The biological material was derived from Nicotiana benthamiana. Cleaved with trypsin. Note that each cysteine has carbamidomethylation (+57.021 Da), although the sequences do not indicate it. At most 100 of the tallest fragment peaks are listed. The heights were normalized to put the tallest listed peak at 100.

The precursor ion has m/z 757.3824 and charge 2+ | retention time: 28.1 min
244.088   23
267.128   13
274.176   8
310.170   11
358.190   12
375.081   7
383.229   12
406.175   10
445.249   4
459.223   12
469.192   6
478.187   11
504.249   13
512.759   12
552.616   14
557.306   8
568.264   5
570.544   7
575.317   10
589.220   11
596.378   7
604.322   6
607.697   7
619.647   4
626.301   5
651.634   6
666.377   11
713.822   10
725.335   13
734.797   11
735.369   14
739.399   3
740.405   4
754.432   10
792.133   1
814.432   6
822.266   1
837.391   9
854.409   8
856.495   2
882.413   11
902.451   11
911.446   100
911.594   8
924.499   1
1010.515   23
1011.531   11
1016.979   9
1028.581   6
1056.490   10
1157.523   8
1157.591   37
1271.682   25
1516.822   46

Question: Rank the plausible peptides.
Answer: DQIFVGDISTQYK - very strong

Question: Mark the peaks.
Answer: 310.17: y2; 739.40: y6; 854.41: y7; 911.45: y8; 1010.52: y9; 1157.59: y10; 244.09: b2; 504.25: b4; 837.39: y7-17

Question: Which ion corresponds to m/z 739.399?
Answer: The peak at m/z 739.399 is y6: the last 6 residues (ISTQYK), charge 1+.